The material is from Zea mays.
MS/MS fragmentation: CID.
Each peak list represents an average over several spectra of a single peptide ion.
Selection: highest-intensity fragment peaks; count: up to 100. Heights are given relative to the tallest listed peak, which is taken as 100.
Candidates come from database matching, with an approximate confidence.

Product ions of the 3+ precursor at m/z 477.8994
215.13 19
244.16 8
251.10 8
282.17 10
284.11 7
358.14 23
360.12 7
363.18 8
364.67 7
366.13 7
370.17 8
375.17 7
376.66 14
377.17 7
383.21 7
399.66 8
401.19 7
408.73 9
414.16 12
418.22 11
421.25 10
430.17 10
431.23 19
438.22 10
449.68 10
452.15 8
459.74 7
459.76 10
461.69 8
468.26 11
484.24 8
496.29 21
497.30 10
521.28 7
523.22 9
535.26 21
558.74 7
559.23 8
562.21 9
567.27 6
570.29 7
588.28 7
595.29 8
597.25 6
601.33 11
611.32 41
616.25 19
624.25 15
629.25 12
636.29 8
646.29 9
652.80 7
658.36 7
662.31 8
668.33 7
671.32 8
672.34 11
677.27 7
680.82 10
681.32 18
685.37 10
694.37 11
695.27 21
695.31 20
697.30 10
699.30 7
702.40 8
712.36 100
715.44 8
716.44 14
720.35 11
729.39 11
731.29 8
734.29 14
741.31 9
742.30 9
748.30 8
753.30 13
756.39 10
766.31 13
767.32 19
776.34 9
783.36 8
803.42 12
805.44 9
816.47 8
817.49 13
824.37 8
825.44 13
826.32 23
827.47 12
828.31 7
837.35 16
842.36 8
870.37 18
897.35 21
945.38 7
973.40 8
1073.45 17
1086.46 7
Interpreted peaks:
803.42	y7
535.26	y9 2+ +HE
680.82	y12 2+ +AGY
766.31	b7
837.35	b8 +A
636.29	y11-H2O 2+
748.30	b7-H2O
Peptide matches:
- AAGYHEHAMFVAK | 90%
Mods: none; Calculated monoisotopic mass: 1430.6765 Da; Matched intensity: 7%; Order not shown by the fragments: A2-Y4, H5-E6, M9-K13